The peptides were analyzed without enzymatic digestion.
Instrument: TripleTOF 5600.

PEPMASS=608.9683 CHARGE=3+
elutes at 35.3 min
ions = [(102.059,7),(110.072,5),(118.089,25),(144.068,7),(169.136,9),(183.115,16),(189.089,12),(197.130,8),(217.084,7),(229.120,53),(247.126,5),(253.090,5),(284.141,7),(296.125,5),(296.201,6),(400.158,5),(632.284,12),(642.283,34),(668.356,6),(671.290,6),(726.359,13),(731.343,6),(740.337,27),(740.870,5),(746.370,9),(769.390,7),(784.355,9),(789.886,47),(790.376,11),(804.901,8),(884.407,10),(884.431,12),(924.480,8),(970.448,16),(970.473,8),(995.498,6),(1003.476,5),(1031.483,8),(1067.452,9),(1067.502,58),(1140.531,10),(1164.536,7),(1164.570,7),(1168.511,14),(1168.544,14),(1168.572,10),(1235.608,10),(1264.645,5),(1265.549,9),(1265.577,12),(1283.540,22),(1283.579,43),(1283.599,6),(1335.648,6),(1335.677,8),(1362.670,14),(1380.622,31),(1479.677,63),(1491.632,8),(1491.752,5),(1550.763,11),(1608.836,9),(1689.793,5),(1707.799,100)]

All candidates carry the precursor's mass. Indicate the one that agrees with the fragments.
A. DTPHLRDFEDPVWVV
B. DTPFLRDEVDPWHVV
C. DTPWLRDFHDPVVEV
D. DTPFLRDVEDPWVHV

C, namely DTPWLRDFHDPVVEV. Matching the b and y ions to the spectrum gives 4 for A, 4 for B, 14 for C and 4 for D.

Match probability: 0.99
Assigned peaks: b14 = 1707.80, b12 = 1479.68, y2-18 = 229.12, b13(2+) = 789.89, b10 = 1283.58, b10(2+) = 642.28, b11 = 1380.62, b12(2+) = 740.34, b9 = 1168.54, b10-18 = 1265.58, b7 = 884.43, a2 = 189.09, y13 = 1608.84, b8 = 1031.48, y13(2+) = 804.90, b2 = 217.08, b6 = 769.39, b12-18(2+) = 731.34, DFH internal = 400.16, b14-18 = 1689.79, HD internal = 253.09, y2 = 247.13, Imm-H = 110.07, b3-18 = 296.13